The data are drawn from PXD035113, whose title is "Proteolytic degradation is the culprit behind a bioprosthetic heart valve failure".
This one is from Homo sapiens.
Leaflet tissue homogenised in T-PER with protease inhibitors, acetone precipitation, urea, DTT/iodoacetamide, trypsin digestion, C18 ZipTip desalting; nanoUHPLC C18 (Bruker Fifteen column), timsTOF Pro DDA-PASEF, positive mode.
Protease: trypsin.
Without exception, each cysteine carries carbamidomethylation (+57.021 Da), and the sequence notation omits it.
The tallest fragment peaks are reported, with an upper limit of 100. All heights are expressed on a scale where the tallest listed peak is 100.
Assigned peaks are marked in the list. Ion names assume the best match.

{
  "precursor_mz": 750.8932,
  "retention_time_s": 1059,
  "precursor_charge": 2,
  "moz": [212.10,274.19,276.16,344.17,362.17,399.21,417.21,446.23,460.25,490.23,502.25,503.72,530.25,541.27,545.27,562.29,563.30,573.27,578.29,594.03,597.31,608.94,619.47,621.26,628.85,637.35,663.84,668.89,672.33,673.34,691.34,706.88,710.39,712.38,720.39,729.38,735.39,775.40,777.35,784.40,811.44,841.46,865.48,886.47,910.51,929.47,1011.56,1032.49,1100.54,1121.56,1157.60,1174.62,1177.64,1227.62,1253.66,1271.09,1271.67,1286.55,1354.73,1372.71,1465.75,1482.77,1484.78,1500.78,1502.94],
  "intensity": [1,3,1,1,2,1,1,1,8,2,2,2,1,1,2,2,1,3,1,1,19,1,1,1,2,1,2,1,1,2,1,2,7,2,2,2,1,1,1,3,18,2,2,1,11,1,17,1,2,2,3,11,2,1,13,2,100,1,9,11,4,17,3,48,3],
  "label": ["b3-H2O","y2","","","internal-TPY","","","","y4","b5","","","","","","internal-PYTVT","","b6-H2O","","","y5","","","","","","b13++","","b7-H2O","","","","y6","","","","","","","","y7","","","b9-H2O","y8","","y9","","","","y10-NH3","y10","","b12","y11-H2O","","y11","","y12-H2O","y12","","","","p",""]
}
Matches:
1) AGTPYTVTLHGEVR, 99%
Calculated monoisotopic mass: 1499.7732 Da
Error: -0.9 ppm
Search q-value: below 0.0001
Protein's organism: Homo sapiens
Stretches of unproven order: A1-G2, G11-E12